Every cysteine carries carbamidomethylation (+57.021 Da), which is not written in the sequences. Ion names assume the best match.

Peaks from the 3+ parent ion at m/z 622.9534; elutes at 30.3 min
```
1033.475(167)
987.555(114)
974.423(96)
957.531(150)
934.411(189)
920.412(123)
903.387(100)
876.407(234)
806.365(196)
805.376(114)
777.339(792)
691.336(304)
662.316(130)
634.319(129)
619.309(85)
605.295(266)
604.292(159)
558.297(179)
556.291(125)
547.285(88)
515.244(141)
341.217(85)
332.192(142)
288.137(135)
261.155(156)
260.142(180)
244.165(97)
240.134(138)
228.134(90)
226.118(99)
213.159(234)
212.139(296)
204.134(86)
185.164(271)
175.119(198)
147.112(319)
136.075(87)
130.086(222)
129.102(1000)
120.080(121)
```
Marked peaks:
y1+	147.11
y2+	261.16
y3+	332.19
y5+	547.29
y6+	634.32
y7+	691.34
y8+	806.37
y9+	920.41
b4+	515.24
b5+	662.32
b6+	777.34
b7+	876.41
y1-H2O+	129.10
y1-NH3+	130.09
y9-NH3+	903.39
y10-NH3+	974.42
b2-NH3+	240.13
b2-H2O++	120.08
Match: KQEEFDVANN[Deamidated]GSSQANK
Certainty: good
Lower-ranked matches: KQEEFDVAN[Deamidated]NGSSQANK [speculative]
These differ only in where the modification sits.
PTMs: deamidation on N10; Elemental formula: C76H119N23O32; Monoisotopic mass: 1865.8391 Da; Precursor error: -0.4 ppm; Bonds covered: 12 of 16; Taxon: Homo sapiens; Measured neutral mass: 1865.838 Da

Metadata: Sample species: Homo sapiens. The sample: clinical group: histologically normal; time: adult; material: platelets; extract: SDS-PAGE gel protein fractionation; method: gel fractionation, LTQ Orbitrap Elite; fraction: 04. Protease used: trypsin. Fragmentation was done with HCD.